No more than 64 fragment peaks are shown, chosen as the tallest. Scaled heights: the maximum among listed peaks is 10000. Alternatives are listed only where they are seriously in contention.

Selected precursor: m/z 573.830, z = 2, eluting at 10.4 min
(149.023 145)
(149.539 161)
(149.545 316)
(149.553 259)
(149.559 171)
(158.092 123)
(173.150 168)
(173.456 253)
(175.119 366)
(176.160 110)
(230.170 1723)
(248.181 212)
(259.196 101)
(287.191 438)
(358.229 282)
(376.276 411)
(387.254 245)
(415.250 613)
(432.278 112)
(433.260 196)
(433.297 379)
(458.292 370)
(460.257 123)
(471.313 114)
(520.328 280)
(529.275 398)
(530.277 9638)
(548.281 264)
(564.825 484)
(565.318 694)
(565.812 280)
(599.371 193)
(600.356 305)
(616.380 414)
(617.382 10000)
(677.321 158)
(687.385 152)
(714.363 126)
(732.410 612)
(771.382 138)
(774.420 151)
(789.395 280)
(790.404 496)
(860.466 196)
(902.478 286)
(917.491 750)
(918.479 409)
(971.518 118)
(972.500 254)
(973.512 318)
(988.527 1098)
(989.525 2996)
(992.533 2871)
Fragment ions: 230.17: whole tag | 259.20: a1 | 287.19: b1 | 376.28: y1 | 387.25: a2 | 415.25: b2 | 433.30: y2 | 520.33: y3 | 530.28: b3 | 564.83: parent-18^2 | 565.32: parent-17^2 | 599.37: y4-18 | 600.36: y4-17 | 617.38: y4 | 714.36: b5 | 732.41: y5 | 771.38: b6 | 860.47: y6
Possible identities:
  [TMT6plex]-GQDPSGK[TMT6plex], probability 0.99
Chemical formula: C43[13C]8H85N11[15N]2O16 | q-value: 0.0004 | Species: Homo sapiens | Precursor neutral mass: 1145.645 Da | Stretches of unproven order: none

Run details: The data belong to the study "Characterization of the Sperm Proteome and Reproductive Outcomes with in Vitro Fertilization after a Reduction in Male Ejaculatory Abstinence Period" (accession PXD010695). The sample is from Homo sapiens. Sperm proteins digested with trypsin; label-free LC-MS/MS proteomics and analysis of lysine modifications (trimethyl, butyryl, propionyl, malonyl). Recorded for this sample: material: sperm from semen; clinical group: normal. For digestion, trypsin was used. Run on Orbitrap Fusion, fragmented with HCD.